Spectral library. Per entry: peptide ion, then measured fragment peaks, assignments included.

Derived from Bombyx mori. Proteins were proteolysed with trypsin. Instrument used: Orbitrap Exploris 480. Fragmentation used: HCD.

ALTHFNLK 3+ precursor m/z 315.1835
-----
102.06 105
110.07 543 "Imm-H"
114.09 145
120.08 297 "Imm-F"
128.11 149
129.10 840 "y1-18"
130.05 69
130.09 431 "y1-17"
141.10 87
142.12 101
147.11 656 "y1"
155.08 120
155.12 71
157.13 721 "a2"
158.09 69
166.06 80
167.09 123
169.13 90
171.08 79
173.09 365
175.12 294
183.08 69
183.15 200
185.13 81 "b2"
187.14 193
189.09 662
195.09 160
197.13 75
199.07 73
201.09 400
209.10 78
211.12 82
217.08 999
221.10 69
222.09 85
226.08 118
232.14 113
239.11 436
244.09 71
245.08 141
260.20 208 "y2"
262.12 240
265.67 83
285.14 122
288.20 173
311.21 116
329.69 542 "y5^2+"
345.23 127
374.24 190 "y3"
380.21 174 "y6^2+"
381.17 118
385.26 68
386.18 117 "int. THF"
386.26 91
399.18 127 "int. HFN"
417.25 134
418.25 189
500.22 133 "int. THFN"
512.26 102 "int. HFNL"
521.31 519 "y4"
530.33 113
531.33 366
613.31 68
658.37 172 "y5"
-----
Match confidence: 99%

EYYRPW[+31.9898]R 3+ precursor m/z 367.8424
-----
115.09 40
116.07 13
119.05 27
120.08 15
125.07 13
129.10 10
136.08 999 "Imm-Y"
147.04 11
153.07 23
157.11 12 "y1-18"
158.09 42 "y1-17"
174.05 14
175.12 231 "y1"
185.10 56
193.10 91
202.05 13
202.09 55
206.09 11
242.12 10
245.62 28 "y3^2+"
247.11 296
254.16 17 "int. RP"
261.12 12
265.12 34 "a2"
271.19 14
275.10 14 "b2-18"
294.15 29
299.14 17
303.15 127
315.16 45 "y4-17^2+"
316.13 14 "int. PW[+31.9898]"
320.17 56 "int. YR"
323.67 248 "y4^2+"
350.18 17
376.16 106 "y2-17"
391.21 13
393.19 21 "y2"
396.69 21 "y5-17^2+"
405.21 428 "y5^2+"
434.25 34
472.23 22 "y3-18"
473.21 34 "y3-17"
486.74 75 "y6^2+"
490.24 292 "y3"
587.29 25
629.32 27 "y4-17"
635.30 16 "int. YRPW[+31.9898]"
653.30 16
792.38 13 "y5-17"
-----
Match confidence: 90%